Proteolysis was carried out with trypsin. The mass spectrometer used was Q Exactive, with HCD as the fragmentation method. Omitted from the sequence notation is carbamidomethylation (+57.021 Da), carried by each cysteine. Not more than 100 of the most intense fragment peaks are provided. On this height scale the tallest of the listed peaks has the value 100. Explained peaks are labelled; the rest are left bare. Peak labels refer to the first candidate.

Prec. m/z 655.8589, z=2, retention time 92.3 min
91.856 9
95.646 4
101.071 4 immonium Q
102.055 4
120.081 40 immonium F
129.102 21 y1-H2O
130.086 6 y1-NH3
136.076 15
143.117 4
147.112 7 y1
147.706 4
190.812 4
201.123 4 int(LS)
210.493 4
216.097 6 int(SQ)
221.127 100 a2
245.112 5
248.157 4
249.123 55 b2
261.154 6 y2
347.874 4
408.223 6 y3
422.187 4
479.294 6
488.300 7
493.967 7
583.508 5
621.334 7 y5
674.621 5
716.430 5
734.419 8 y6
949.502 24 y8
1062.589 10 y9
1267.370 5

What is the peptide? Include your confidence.
TFLSQLNVFNK
Certainty: firm

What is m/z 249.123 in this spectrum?
The peak at m/z 249.123 belongs to b2, i.e. the first 2 residues (TF), charge 1+.

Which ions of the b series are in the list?
b2.